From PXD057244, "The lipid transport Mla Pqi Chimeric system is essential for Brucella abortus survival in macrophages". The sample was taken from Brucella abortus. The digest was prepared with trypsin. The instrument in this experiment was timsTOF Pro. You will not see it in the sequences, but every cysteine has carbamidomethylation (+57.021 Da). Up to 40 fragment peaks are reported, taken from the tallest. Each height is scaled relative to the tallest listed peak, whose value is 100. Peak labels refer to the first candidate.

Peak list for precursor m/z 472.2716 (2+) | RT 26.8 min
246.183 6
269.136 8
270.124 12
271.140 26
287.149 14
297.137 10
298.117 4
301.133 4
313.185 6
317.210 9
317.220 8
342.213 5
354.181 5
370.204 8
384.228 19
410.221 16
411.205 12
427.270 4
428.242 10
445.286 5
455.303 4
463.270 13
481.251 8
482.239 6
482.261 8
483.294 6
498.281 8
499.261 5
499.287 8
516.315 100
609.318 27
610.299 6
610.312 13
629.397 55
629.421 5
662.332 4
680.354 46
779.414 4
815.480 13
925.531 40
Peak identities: y2 246.183; y3 317.220; y4 445.286; y5 516.315; y6 629.397; y7 815.480; b4 499.261; y4-H2O 427.270; y4-NH3 428.242; y5-NH3 499.287; b2-H2O 297.137; b2-NH3 298.117; b3-H2O 410.221; b3-NH3 411.205; b4-H2O 481.251; b4-NH3 482.239; b5-H2O 609.318; b5-NH3 610.299; b6-H2O 680.354; b7-H2O 779.414; a2 287.149; precursor-H2O 2+ 463.270; int. AQA 271.140; int. LAQ 313.185; int. LAQA 384.228
Assignment: QWLAQAVK - 99%
Calculated mass: 942.5287 Da | Bond coverage: 6 of 7 | Protein match: HemY N-terminal domain-containing protein (BruAb1_1861, Q57B11) | Protein's organism: Brucella abortus